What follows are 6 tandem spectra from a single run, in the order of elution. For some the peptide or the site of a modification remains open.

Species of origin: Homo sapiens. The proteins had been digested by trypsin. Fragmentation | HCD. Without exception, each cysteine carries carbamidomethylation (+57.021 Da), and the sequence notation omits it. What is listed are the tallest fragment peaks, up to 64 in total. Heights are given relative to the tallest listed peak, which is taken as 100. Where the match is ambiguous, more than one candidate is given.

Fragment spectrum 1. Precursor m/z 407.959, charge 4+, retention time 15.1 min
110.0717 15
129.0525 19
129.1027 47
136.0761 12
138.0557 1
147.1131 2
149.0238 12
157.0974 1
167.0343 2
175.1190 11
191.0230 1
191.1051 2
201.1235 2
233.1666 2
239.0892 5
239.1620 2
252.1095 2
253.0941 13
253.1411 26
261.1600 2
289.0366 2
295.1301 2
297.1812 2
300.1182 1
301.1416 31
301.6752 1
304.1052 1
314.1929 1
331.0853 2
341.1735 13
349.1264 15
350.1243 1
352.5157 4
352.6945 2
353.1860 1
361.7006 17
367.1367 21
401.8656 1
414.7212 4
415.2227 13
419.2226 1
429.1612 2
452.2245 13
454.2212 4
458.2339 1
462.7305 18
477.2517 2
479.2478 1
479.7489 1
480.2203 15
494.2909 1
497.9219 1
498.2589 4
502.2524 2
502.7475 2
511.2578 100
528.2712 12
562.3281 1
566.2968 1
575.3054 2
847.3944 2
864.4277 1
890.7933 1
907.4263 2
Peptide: HDNIKPSDEVYRR (prob. 99%)
Formula: C69H109N23O23 | Monoisotopic mass: 1627.8067 Da | Source protein: Pre-mRNA-processing factor 39 (PRPF39, Q86UA1) | Precursor neutral mass: 1627.807 Da
Labelled peaks:
110.0717 15 imm(H)
129.0525 19 ?
129.1027 47 ?
136.0761 12 imm(Y)
138.0557 1 ?
147.1131 2 ?
149.0238 12 ?
157.0974 1 ?
167.0343 2 ?
175.1190 11 y1
191.0230 1 ?
191.1051 2 ?
201.1235 2 ?
233.1666 2 ?
239.0892 5 ?
239.1620 2 ?
252.1095 2 ?
253.0941 13 b2
253.1411 26 ?
261.1600 2 ?
289.0366 2 ?
295.1301 2 ?
297.1812 2 y4^2+
300.1182 1 int(PSD)
301.1416 31 ?
301.6752 1 ?
304.1052 1 ?
314.1929 1 y2-NH3
331.0853 2 ?
341.1735 13 y8^3+
349.1264 15 b3-H2O
350.1243 1 ?
352.5157 4 ?
352.6945 2 y5-H2O^2+
353.1860 1 b6^2+
361.7006 17 y5^2+
367.1367 21 b3
401.8656 1 ?
414.7212 4 ?
415.2227 13 ?
419.2226 1 ?
429.1612 2 int(PSDE)
452.2245 13 a4
454.2212 4 b8^2+
458.2339 1 ?
462.7305 18 y7^2+
477.2517 2 y3-NH3
479.2478 1 ?
479.7489 1 ?
480.2203 15 b4
494.2909 1 ?
497.9219 1 y12^3+
498.2589 4 ?
502.2524 2 y8-H2O^2+
502.7475 2 y8-NH3^2+
511.2578 100 y8^2+
528.2712 12 ?
562.3281 1 ?
566.2968 1 y9-H2O^2+
575.3054 2 y9^2+
847.3944 2 ?
864.4277 1 ?
890.7933 1 ?
907.4263 2 b8

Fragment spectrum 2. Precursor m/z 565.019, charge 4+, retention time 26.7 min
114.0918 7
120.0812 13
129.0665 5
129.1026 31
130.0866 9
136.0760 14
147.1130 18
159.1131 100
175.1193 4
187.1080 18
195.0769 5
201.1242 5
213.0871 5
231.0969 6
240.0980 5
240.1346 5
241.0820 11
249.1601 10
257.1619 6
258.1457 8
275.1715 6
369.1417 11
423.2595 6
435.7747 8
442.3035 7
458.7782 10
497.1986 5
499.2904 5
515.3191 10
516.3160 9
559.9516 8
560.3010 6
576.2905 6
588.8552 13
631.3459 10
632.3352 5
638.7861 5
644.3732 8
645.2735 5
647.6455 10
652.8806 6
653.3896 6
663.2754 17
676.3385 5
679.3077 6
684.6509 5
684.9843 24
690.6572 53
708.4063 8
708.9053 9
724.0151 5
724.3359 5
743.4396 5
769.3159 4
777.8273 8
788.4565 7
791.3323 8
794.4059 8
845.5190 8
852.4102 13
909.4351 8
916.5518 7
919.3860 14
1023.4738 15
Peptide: SVEDRFDQQKNDYDQLQK as its M+1 isotope (prob. 90%)
Formula: C95H146N28O36 | Monoisotopic mass: 2255.0455 Da | Source protein: Desmoplakin (DSP, P15924) | Precursor neutral mass: 2256.047 Da (M+1 peak)
Labelled peaks:
114.0918 7 ?
120.0812 13 imm(F)
129.0665 5 ?
129.1026 31 y1-H2O
130.0866 9 y1-NH3
136.0760 14 imm(Y)
147.1130 18 y1
159.1131 100 a2
175.1193 4 ?
187.1080 18 b2
195.0769 5 ?
201.1242 5 ?
213.0871 5 ?
231.0969 6 ?
240.0980 5 ?
240.1346 5 ?
241.0820 11 ?
249.1601 10 ?
257.1619 6 y2-H2O
258.1457 8 y2-NH3
275.1715 6 y2
369.1417 11 ?
423.2595 6 ?
435.7747 8 ?
442.3035 7 ?
458.7782 10 ?
497.1986 5 ?
499.2904 5 y4-NH3
515.3191 10 ?
516.3160 9 y4
559.9516 8 ?
560.3010 6 ?
576.2905 6 y9^2+
588.8552 13 ?
631.3459 10 y5
632.3352 5 ?
638.7861 5 ?
644.3732 8 ?
645.2735 5 ?
647.6455 10 y15^3+
652.8806 6 ?
653.3896 6 ?
663.2754 17 ?
676.3385 5 ?
679.3077 6 ?
684.6509 5 ?
684.9843 24 ?
690.6572 53 y16^3+
708.4063 8 ?
708.9053 9 ?
724.0151 5 ?
724.3359 5 ?
743.4396 5 ?
769.3159 4 ?
777.8273 8 ?
788.4565 7 ?
791.3323 8 ?
794.4059 8 y6
845.5190 8 ?
852.4102 13 ?
909.4351 8 y7
916.5518 7 ?
919.3860 14 ?
1023.4738 15 y8

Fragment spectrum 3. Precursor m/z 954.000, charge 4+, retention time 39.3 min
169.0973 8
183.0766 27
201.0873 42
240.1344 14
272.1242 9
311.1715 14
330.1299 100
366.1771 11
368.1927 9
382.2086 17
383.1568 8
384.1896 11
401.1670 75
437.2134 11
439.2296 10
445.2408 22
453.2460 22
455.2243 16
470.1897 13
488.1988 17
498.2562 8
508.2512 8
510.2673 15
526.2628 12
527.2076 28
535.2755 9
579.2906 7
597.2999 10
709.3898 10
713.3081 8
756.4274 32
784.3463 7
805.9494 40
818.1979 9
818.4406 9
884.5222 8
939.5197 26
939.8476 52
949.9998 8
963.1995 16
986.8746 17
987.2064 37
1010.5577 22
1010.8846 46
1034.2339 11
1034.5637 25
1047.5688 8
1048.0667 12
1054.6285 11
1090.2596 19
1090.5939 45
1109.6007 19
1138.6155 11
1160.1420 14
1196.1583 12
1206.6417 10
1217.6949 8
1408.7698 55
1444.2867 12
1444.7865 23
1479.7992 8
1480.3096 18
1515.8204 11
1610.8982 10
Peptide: (+42.01)-SAEASGPAAAAAPSLEAPKPSGLEPGPAAYGLKPLTPNSK (prob. 90%)
Formula: C169H270N44O56 | Monoisotopic mass: 3811.9632 Da | Source protein: BTB/POZ domain-containing adapter for CUL3-mediated RhoA degradation protein 1 (KCTD13, Q8WZ19) | Precursor neutral mass: 3811.971 Da
Labelled peaks:
169.0973 8 int(PA)
183.0766 27 b2-H2O
201.0873 42 b2
240.1344 14 int(PAA)
272.1242 9 int(AEA)
311.1715 14 int(PAAA)
330.1299 100 b3
366.1771 11 ?
368.1927 9 ?
382.2086 17 int(PAAAA)
383.1568 8 b4-H2O
384.1896 11 ?
401.1670 75 b4
437.2134 11 ?
439.2296 10 ?
445.2408 22 y4
453.2460 22 int(PAAAAA)
455.2243 16 ?
470.1897 13 b5-H2O
488.1988 17 b5
498.2562 8 int(PSLEA)
508.2512 8 ?
510.2673 15 ?
526.2628 12 ?
527.2076 28 b6-H2O
535.2755 9 ?
579.2906 7 ?
597.2999 10 ?
709.3898 10 ?
713.3081 8 b8
756.4274 32 y7
784.3463 7 b9
805.9494 40 y16^2+
818.1979 9 ?
818.4406 9 ?
884.5222 8 y8
939.5197 26 y28^3+
939.8476 52 y28^3+ isotope
949.9998 8 ?
963.1995 16 y29^3+
986.8746 17 y30^3+
987.2064 37 y30^3+ isotope
1010.5577 22 y31^3+
1010.8846 46 y31^3+ isotope
1034.2339 11 y32^3+
1034.5637 25 y32^3+ isotope
1047.5688 8 y21^2+
1048.0667 12 y21^2+ isotope
1054.6285 11 y10
1090.2596 19 y34^3+
1090.5939 45 y34^3+ isotope
1109.6007 19 ?
1138.6155 11 ?
1160.1420 14 y23^2+
1196.1583 12 ?
1206.6417 10 ?
1217.6949 8 y11
1408.7698 55 y28^2+
1444.2867 12 y29^2+
1444.7865 23 y29^2+ isotope
1479.7992 8 y30^2+
1480.3096 18 y30^2+ isotope
1515.8204 11 ?
1610.8982 10 y16

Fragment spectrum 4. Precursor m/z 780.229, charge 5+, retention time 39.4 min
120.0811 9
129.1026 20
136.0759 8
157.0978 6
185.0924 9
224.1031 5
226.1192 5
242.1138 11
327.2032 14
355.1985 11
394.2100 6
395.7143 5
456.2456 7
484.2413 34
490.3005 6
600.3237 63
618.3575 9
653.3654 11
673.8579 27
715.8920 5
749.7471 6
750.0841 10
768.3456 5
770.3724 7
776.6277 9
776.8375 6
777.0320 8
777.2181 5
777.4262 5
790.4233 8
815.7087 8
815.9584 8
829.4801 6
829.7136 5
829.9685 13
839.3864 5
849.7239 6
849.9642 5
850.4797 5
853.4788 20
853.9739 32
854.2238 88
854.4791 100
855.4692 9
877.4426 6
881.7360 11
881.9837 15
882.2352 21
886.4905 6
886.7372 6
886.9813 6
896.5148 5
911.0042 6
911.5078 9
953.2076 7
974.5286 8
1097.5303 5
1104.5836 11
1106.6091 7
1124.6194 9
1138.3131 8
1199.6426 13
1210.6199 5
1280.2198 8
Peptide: PSGLEPGPAAYGLKPLTPNSKYVKLNVGGSLHYTTLR as its M+1 isotope (prob. 75%); alternatively PSGLEPGPAAYGLKPLTPN(+0.98)SKYVKLNVGGSLHYTTLR (prob. 10%)
The 1 Da shift has two readings: isotope or deamidation.
Source protein: BTB/POZ domain-containing adapter for CUL3-mediated RhoA degradation protein 1 (KCTD13, Q8WZ19) | Precursor neutral mass: 3896.109 Da (M+1 peak)
Labelled peaks, taking the likeliest candidate:
120.0811 9 ?
129.1026 20 ?
136.0759 8 imm(Y)
157.0978 6 a2
185.0924 9 b2
224.1031 5 b3-H2O
226.1192 5 int(GPA)
242.1138 11 b3
327.2032 14 a4
355.1985 11 b4
394.2100 6 int(PGPAA)
395.7143 5 y6^2+
456.2456 7 a5
484.2413 34 b5
490.3005 6 y4
600.3237 63 ?
618.3575 9 ?
653.3654 11 y5
673.8579 27 ?
715.8920 5 y13^2+
749.7471 6 y20^3+
750.0841 10 y20^3+ isotope
768.3456 5 ?
770.3724 7 ?
776.6277 9 parent-NH3^5+
776.8375 6 ?
777.0320 8 ?
777.2181 5 ?
777.4262 5 ?
790.4233 8 y6
815.7087 8 ?
815.9584 8 ?
829.4801 6 y15^2+
829.7136 5 ?
829.9685 13 ?
839.3864 5 ?
849.7239 6 ?
849.9642 5 ?
850.4797 5 ?
853.4788 20 y23^3+
853.9739 32 ?
854.2238 88 ?
854.4791 100 ?
855.4692 9 ?
877.4426 6 b10
881.7360 11 ?
881.9837 15 ?
882.2352 21 ?
886.4905 6 y7-NH3
886.7372 6 ?
886.9813 6 ?
896.5148 5 ?
911.0042 6 y16^2+
911.5078 9 y16^2+ isotope
953.2076 7 ?
974.5286 8 b20^2+
1097.5303 5 b12
1104.5836 11 y10
1106.6091 7 ?
1124.6194 9 ?
1138.3131 8 y32^3+
1199.6426 13 ?
1210.6199 5 b13
1280.2198 8 ?

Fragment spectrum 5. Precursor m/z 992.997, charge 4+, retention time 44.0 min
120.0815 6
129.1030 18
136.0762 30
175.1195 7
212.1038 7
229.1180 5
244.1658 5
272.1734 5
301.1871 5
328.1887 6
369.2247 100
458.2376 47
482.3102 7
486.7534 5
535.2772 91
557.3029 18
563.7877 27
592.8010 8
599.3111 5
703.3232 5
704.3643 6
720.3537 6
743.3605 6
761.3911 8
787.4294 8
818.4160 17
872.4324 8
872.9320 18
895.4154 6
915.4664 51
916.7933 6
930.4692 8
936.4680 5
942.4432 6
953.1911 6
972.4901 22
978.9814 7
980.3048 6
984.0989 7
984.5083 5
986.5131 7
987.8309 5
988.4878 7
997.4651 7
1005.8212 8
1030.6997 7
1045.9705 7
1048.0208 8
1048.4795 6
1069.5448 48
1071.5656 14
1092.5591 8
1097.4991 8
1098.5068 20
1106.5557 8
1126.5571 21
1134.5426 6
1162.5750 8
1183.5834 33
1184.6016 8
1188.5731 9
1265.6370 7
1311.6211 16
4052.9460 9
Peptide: Q(+0.98)PFNSAWFLLQHAQNTHGFRIYLEPGPASSSLTPR (prob. 20%); alternatively QPFN(+0.98)SAWFLLQHAQNTHGFRIYLEPGPASSSLTPR (prob. 20%); alternatively QPFNSAWFLLQHAQN(+0.98)THGFRIYLEPGPASSSLTPR (prob. 5%)
The doubt is over which residue is modified.
Precursor neutral mass: 3967.959 Da
Labelled peaks, taking the likeliest candidate:
120.0815 6 imm(F)
129.1030 18 ?
136.0762 30 imm(Y)
175.1195 7 y1
212.1038 7 ?
229.1180 5 ?
244.1658 5 ?
272.1734 5 y2
301.1871 5 ?
328.1887 6 ?
369.2247 100 ?
458.2376 47 ?
482.3102 7 ?
486.7534 5 y10^2+
535.2772 91 y11^2+
557.3029 18 ?
563.7877 27 ?
592.8010 8 ?
599.3111 5 ?
703.3232 5 ?
704.3643 6 ?
720.3537 6 ?
743.3605 6 ?
761.3911 8 ?
787.4294 8 ?
818.4160 17 ?
872.4324 8 ?
872.9320 18 ?
895.4154 6 ?
915.4664 51 ?
916.7933 6 ?
930.4692 8 ?
936.4680 5 y33^4+
942.4432 6 ?
953.1911 6 ?
972.4901 22 ?
978.9814 7 ?
980.3048 6 ?
984.0989 7 ?
984.5083 5 ?
986.5131 7 ?
987.8309 5 ?
988.4878 7 parent-H2O^4+
997.4651 7 ?
1005.8212 8 ?
1030.6997 7 ?
1045.9705 7 ?
1048.0208 8 ?
1048.4795 6 ?
1069.5448 48 y11
1071.5656 14 ?
1092.5591 8 ?
1097.4991 8 ?
1098.5068 20 ?
1106.5557 8 ?
1126.5571 21 ?
1134.5426 6 ?
1162.5750 8 ?
1183.5834 33 ?
1184.6016 8 ?
1188.5731 9 b10-NH3
1265.6370 7 b34^3+
1311.6211 16 ?
4052.9460 9 ?

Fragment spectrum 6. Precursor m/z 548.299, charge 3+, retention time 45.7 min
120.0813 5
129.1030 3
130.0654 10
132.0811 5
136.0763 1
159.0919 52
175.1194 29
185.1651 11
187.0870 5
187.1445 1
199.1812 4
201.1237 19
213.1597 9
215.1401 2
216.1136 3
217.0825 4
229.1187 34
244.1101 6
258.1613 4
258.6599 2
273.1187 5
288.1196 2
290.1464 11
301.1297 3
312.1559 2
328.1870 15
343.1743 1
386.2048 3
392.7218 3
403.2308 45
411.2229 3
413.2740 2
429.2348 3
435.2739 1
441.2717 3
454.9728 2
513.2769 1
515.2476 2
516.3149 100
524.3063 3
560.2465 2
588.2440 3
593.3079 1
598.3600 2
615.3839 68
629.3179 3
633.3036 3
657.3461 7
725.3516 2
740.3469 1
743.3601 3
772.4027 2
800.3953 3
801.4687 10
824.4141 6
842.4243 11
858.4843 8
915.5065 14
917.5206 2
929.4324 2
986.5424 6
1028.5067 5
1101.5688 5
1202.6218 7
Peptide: VEVLTDAGGWVLIDR (prob. 99%)
Formula: C74H119N19O23 | Monoisotopic mass: 1641.8726 Da | Source protein: BTB/POZ domain-containing adapter for CUL3-mediated RhoA degradation protein 1 (KCTD13, Q8WZ19) | Precursor neutral mass: 1641.875 Da
Labelled peaks:
120.0813 5 ?
129.1030 3 ?
130.0654 10 ?
132.0811 5 ?
136.0763 1 ?
159.0919 52 imm(W)
175.1194 29 y1
185.1651 11 int(VL-CO)
187.0870 5 ?
187.1445 1 int(LT-CO)
199.1812 4 ?
201.1237 19 a2
213.1597 9 int(VL)
215.1401 2 int(LT)
216.1136 3 int(GW-CO)
217.0825 4 int(TD)
229.1187 34 b2
244.1101 6 int(GW)
258.1613 4 ?
258.6599 2 y4^2+
273.1187 5 y2-NH3
288.1196 2 int(TDA)
290.1464 11 y2
301.1297 3 int(GGW)
312.1559 2 ?
328.1870 15 b3
343.1743 1 int(GWV)
386.2048 3 y3-NH3
392.7218 3 y6-NH3^2+
403.2308 45 y3
411.2229 3 ?
413.2740 2 a4
429.2348 3 int(VLTD)
435.2739 1 ?
441.2717 3 b4
454.9728 2 ?
513.2769 1 ?
515.2476 2 ?
516.3149 100 y4
524.3063 3 b5-H2O
560.2465 2 ?
588.2440 3 ?
593.3079 1 ?
598.3600 2 y5-NH3
615.3839 68 y5
629.3179 3 ?
633.3036 3 ?
657.3461 7 b6
725.3516 2 ?
740.3469 1 ?
743.3601 3 ?
772.4027 2 ?
800.3953 3 ?
801.4687 10 y6
824.4141 6 b9-H2O
842.4243 11 b9
858.4843 8 y7
915.5065 14 y8
917.5206 2 ?
929.4324 2 ?
986.5424 6 y9
1028.5067 5 b10
1101.5688 5 y10
1202.6218 7 y11